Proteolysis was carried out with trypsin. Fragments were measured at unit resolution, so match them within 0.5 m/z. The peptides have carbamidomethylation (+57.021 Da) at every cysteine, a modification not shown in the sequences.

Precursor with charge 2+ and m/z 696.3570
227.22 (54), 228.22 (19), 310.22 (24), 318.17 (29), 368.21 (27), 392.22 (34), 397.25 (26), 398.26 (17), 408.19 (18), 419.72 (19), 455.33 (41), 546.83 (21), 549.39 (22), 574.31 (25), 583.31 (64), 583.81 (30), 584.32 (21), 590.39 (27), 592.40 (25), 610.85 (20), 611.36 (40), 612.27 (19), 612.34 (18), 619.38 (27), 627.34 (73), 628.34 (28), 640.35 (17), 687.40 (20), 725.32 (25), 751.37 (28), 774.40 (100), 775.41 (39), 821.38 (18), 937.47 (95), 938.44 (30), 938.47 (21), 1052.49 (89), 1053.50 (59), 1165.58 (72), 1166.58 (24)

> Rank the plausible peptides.
* LLIDYFTESYK	very high

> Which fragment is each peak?
ion	m/z
b2	227.22
y2	310.22
y3	397.25
b4	455.33
y9-H2O++	574.31
y9++	583.31
a5	590.39
y5	627.34
y5 isotope	628.34
precursor-H2O++	687.40
y6	774.40
y6 isotope	775.41
y7	937.47
y7 isotope	938.44
y8	1052.49
y8 isotope	1053.50
y9	1165.58
y9 isotope	1166.58

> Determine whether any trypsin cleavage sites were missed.
Count: 0.

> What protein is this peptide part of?
Kinetochore protein NDC80 (NDC80, P40460), residues 278 to 288.